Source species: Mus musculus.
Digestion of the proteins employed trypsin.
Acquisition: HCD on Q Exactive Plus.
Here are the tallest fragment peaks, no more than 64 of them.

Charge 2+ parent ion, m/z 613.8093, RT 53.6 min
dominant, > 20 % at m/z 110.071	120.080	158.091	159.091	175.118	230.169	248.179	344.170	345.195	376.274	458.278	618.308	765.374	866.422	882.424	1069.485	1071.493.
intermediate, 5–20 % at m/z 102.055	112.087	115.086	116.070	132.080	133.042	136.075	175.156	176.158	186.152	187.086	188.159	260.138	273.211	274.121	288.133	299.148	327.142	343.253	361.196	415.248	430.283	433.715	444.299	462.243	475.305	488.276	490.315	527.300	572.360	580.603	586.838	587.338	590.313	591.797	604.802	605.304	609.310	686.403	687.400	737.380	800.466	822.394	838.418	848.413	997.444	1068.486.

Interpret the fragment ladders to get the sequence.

Neutral precursor mass: 1225.604 Da, from m/z 613.8093 at charge 2+.

y series (read from the C-terminus; start 19.018, water plus a proton):
y1 175.118: +156.100 = R
y2 361.196: +186.078 = W
y3 462.243: +101.047 = T
y4 609.310: +147.067 = F
y6 882.424: +273.114 = a mass that would fit C(+57.02) + L/I, or S + W
The gap from the last y ion to the whole peptide (MH+) is 344.19, which corresponds to D with the terminal +229.16

From a start of one proton (1.007), the b ions read from the N-terminal end:
b1 345.195: +344.188 = D with the terminal +229.16
b2 458.278: +113.083 = L/I
b3 618.308: +160.030 = C(+57.02)
b4 765.374: +147.066 = F
b5 866.422: +101.048 = T
Between the last b ion and the whole peptide (MH+ - H2O): 342.18 = a mass that would fit R + W

The assignment is [TMT6plex]-DLC[Carbamidomethyl]FTWR, and calculation gives its mass as 1225.612 Da. Caveat: nothing in these steps tells L from I.

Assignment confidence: firm
Ion assignments: 112.087 R-NH3 immonium, 120.080 F immonium, 133.042 C(cam) immonium, 158.091 y1-NH3, 159.091 W immonium, 175.118 y1, 230.169 intact tag, 260.138 TW-CO internal, 274.121 LC[Carbamidomethyl] internal, 288.133 TW internal, 344.170 y2-NH3, 345.195 b1, 361.196 y2, 430.283 a2, 458.278 b2, 462.243 y3, 590.313 a3, 604.802 parent-H2O²⁺, 605.304 parent-H2O²⁺ iso1, 609.310 y4, 618.308 b3, 737.380 a4, 765.374 b4, 848.413 b5-H2O, 866.422 b5, 882.424 y6